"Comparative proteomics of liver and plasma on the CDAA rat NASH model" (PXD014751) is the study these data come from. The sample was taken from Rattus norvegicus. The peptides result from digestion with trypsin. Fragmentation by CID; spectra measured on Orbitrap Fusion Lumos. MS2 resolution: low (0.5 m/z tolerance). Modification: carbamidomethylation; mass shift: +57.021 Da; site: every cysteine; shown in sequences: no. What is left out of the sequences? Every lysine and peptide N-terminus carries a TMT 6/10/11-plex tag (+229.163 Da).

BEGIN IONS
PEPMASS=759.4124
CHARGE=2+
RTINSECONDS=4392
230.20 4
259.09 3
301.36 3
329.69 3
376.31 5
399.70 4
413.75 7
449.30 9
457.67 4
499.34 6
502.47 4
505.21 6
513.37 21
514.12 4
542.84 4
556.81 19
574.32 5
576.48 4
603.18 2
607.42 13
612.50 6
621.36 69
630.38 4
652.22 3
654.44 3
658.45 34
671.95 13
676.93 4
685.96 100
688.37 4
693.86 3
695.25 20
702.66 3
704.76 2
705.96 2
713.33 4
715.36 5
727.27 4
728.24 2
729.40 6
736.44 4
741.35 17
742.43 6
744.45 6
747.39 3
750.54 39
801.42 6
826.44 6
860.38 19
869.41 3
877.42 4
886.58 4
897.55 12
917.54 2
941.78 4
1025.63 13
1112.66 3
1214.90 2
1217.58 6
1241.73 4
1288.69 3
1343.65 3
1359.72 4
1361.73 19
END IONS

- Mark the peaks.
  621.36 -> y(5), 860.38 -> y(8), 1217.58 -> y(9), 658.45 -> b(2), 826.44 -> b(4), 897.55 -> b(5), 449.30 -> b(5)++, 1025.63 -> b(6), 513.37 -> b(6)++, 1112.66 -> b(7), 556.81 -> b(7)++, 1241.73 -> b(8), 685.96 -> b(9)++, 259.09 -> y(2)-H2O, 603.18 -> y(5)-H2O, 630.38 -> a(2), 750.54 -> precursor-H2O++

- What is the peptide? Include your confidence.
  AKPAAQSEEE
Confidence: 0.99

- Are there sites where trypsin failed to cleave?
  No site was missed.